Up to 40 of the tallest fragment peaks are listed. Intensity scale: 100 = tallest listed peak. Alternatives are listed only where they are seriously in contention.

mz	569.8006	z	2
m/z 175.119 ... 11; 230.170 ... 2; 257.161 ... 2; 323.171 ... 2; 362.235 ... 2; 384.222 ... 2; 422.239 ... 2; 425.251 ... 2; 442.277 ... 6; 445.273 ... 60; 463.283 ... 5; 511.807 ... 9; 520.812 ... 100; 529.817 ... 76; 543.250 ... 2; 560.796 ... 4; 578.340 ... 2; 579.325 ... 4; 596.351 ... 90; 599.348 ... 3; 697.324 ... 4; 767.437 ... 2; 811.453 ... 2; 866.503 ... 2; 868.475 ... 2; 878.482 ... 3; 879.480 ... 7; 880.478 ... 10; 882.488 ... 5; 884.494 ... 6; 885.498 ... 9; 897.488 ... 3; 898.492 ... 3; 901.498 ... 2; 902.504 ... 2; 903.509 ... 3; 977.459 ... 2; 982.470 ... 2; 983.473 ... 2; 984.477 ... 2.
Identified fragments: 520.812 [precursor-H3PO4++], 596.351 [y6+], 445.273 [b2-H3PO4+], 175.119 [y1+], 442.277 [y4+], 697.324 [b4+], 560.796 [precursor-H2O++], 579.325 [y6-NH3+], 599.348 [b4-H3PO4+], 543.250 [b2+], 362.235 [b1+], 422.239 [int PGPAV], 767.437 [b6-H3PO4+], 323.171 [int PGPA], 257.161 [y2-NH3+], 866.503 [b7-H3PO4+], 425.251 [y4-NH3+]
Putative peptide: [+304.2071]-GT[+79.9663]PGPAVR - very strong, 99%
Molecular formula: C40[13C]7H81N12[15N]2O16P
Precursor mass error: -0.1 ppm
Source protein: Calpain-5 (CAPN5, O15484)
Location: 43-50
Species: Homo sapiens
Observed mass: 1137.587 Da
Order not shown by the fragments: P3-G4, P5-V7

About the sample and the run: This one is from Homo sapiens. Recorded for this sample: run type: fraction series; extract: Fe-NTA phosphopeptide enrichment; fraction: 19. Protease used: trypsin. The peptide ions were fragmented by HCD; the mass spectrometer was Orbitrap Ascend.